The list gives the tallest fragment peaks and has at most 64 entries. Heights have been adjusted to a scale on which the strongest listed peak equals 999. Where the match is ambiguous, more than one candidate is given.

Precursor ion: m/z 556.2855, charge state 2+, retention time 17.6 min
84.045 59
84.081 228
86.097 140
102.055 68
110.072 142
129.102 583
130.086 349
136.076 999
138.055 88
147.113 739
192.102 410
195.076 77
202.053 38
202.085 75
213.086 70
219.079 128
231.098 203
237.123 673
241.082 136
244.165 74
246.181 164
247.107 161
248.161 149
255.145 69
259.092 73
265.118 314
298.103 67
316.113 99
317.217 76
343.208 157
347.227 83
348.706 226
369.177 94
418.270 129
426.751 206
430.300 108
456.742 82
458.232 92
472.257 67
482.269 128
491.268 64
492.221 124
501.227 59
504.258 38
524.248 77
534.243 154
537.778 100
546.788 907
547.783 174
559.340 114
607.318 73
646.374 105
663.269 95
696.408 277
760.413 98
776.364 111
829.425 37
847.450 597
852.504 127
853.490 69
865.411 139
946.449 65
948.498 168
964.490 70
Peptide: YTSNVEAVTK [high, 99%]
Mods: none | Elemental formula: C48H78N12O18 | Theoretical neutral mass: 1110.5557 Da | Error: +0.7 ppm | Share of listed intensity explained: 49% | Backbone bonds with an ion: 8 of 9 | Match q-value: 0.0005 | Species: Psylliodes chrysocephalus | Observed mass: 1110.556 Da
Peak annotations: E-H2O immonium 84.045, K-NH3 immonium 84.081, E immonium 102.055, y1-H2O+ 129.102, y1-NH3+ 130.086, Y immonium 136.076, y1+ 147.113, a2+ 237.123, b2-H2O+ 247.107, y2+ 248.161, b2+ 265.118, y3+ 347.227, y4+ 418.270, prec-NH3++ 547.783, y6+ 646.374, y7+ 760.413, y8+ 847.450, y9+ 948.498

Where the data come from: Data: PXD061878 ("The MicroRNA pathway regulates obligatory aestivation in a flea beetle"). The sample derives from Psylliodes chrysocephalus. Conditions of this sample: material: whole body, adult females (pool of 4). The digestion used trypsin. The peptide ions were fragmented by HCD; the mass spectrometer was Q Exactive.